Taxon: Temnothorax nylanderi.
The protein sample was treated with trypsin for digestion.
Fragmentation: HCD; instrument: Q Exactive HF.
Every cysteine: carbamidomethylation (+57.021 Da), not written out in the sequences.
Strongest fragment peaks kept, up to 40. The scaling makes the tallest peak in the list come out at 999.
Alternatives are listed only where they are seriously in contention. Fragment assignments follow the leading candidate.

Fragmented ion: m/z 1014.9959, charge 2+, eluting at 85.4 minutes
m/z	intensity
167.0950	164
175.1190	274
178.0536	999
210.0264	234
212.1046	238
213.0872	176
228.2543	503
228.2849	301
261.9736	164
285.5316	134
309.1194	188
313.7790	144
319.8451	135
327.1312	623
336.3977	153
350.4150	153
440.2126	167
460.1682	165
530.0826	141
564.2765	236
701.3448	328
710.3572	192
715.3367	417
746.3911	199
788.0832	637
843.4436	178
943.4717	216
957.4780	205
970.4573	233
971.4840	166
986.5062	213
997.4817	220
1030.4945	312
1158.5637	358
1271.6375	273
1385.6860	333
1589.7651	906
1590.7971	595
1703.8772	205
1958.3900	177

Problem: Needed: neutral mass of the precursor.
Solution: The neutral mass is 2027.977 Da, from (m/z − 1.00728) × 2.

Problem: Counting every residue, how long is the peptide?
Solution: It contains 17 residues.

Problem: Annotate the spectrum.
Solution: y4 (564.2765) | y5 +H (701.3448) | y7 +EI (943.4717) | y8 +S (1030.4945) | y9 +Q (1158.5637) | y10 +I (1271.6375) | y11 +N (1385.6860) | y13 +GF (1589.7651) | y16 2+ +PNI (957.4780) | b2 +DP (213.0872) | b3 +N (327.1312) | b4 +I (440.2126) | b3-H2O (309.1194)

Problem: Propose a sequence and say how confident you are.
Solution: DPNIGFNIQSEIHREPY - confident

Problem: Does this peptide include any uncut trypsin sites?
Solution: 1 (after R14).

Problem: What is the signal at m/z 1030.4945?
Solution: The peak at m/z 1030.4945 comes from y8, that is, the last 8 residues (SEIHREPY), charge 1+.

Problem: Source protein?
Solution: Apolipophorins (LOC112453878, A0A6J1PMU0, Temnothorax curvispinosus), residues 1197 to 1213 (not unique: other genes encoding it, 1).